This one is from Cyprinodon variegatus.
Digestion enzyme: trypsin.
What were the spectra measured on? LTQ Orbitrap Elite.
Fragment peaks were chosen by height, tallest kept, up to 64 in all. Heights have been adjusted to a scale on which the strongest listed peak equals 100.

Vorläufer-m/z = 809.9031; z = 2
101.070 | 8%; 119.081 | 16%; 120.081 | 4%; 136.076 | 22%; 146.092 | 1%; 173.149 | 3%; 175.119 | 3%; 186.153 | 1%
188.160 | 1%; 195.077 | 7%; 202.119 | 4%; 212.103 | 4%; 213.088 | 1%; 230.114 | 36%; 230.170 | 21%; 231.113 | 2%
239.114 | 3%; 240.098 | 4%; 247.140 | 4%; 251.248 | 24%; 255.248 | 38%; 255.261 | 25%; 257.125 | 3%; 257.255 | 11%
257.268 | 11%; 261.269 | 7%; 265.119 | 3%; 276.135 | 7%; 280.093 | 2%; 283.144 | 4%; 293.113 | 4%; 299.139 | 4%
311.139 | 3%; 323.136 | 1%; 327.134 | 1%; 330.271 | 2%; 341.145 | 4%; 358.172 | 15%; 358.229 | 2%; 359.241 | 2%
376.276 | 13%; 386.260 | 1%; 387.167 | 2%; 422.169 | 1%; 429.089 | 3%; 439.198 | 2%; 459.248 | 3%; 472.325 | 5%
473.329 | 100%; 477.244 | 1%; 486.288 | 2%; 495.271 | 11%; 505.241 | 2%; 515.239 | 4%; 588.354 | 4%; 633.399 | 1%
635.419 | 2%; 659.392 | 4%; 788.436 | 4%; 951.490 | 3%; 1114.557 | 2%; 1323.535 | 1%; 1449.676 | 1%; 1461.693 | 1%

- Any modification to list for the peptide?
  Yes, report a TMT 6/10/11-plex tag on K11.

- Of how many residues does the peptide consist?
  11 residues long.

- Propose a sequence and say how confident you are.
  TQQFYYEADPK[+229.1629]
Confidence: 99%

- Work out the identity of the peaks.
  101.070 imm Q
120.081 imm F
136.076 imm Y
202.119 a2
212.103 b2-H2O
213.088 b2-NH3
230.114 b2
230.170 tag ion
257.125 QQ internal
265.119 YE-CO internal
276.135 QF internal
283.144 FY-CO internal
293.113 YE internal
299.139 YY-CO internal
311.139 FY internal
327.134 YY internal
341.145 b3-NH3
358.172 b3
376.276 y1
439.198 QFY internal
473.329 y2
477.244 a4
505.241 b4
588.354 y3
659.392 y4
788.436 y5
951.490 y6
1114.557 y7

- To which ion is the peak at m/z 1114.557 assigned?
  The signal at m/z 1114.557 is annotated y7: the last 7 residues (YYEADPK), charge 1+.